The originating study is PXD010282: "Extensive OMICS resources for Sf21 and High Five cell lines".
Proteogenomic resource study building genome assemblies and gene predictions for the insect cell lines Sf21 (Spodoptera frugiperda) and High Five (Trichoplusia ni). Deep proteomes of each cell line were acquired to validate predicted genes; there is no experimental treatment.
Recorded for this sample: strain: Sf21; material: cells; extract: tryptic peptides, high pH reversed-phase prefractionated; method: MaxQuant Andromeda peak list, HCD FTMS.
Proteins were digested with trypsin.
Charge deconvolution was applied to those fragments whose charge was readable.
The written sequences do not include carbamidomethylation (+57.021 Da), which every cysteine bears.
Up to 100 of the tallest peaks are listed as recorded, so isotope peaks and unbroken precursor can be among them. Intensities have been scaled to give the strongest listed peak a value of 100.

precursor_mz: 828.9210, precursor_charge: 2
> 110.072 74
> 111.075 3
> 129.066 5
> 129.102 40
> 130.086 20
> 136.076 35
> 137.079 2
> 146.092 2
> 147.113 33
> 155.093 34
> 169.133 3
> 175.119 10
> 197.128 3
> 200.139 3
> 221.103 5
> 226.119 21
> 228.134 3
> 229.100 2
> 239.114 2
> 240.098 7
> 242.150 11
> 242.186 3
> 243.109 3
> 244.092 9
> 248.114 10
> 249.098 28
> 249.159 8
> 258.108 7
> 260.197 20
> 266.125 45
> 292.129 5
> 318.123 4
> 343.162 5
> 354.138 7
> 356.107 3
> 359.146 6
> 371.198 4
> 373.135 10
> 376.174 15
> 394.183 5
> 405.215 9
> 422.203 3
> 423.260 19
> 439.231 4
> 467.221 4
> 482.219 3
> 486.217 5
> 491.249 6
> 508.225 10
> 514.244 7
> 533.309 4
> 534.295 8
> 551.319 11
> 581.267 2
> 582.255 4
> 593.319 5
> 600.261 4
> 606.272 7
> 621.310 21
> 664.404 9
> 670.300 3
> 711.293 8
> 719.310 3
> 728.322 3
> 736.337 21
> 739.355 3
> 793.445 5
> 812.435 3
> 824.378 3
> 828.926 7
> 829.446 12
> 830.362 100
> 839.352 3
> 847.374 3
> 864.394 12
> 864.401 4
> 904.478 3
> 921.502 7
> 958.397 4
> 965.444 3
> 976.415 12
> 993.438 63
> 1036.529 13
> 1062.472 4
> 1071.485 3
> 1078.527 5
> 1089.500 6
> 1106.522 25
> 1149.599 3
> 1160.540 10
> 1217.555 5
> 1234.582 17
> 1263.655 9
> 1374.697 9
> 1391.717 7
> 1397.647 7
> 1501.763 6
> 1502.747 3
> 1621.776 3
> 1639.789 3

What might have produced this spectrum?
HQQNIDQEIQYIK, probability 0.99

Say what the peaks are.
  110.07 Imm-H
  993.44 b8
  266.13 b2
  129.10 y1-H2O
  136.08 Imm-Y
  147.11 y1
  249.10 b2-NH3
  1106.52 b9
  621.31 b5
  736.34 b6
  130.09 y1-NH3
  260.20 y2
  423.26 y3
  1234.58 b10
  376.17 b3-H2O
  1036.53 y8
  864.39 b7
  976.42 b8-NH3
  551.32 y4
  242.15 int IQ
  248.11 b2-H2O
  373.14 int DQE
  508.23 b4
  1374.70 y11-NH3
  664.40 y5
  244.09 int DQ
  405.22 int IQY
  1263.66 y10
  534.30 y4-NH3
  258.11 int QE
  828.93 parent²⁺
  240.10 int QE-H2O
  1391.72 y11
  1397.65 b11
  921.50 y7
  1089.50 b9-NH3
  1501.76 y12-H2O
  394.18 b3
  292.13 int QY
  593.32 a5
  1078.53 a9
  1217.56 b10-NH3
  343.16 int NID
  793.45 y6
  486.22 int IDQE
  533.31 y4-H2O
  965.44 a8
  111.08 Imm-H iso1
  228.13 int NI
  847.37 b7-NH3
  243.11 int QN
  1502.75 y12-NH3
  904.48 y7-NH3
  719.31 b6-NH3
  200.14 int NI-CO
  242.19 y2-H2O
  137.08 Imm-Y iso1

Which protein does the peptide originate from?
COP9 signalosome complex subunit 7b (LOC118268739, A0A9R0D406, Spodoptera frugiperda), residues 216 to 228.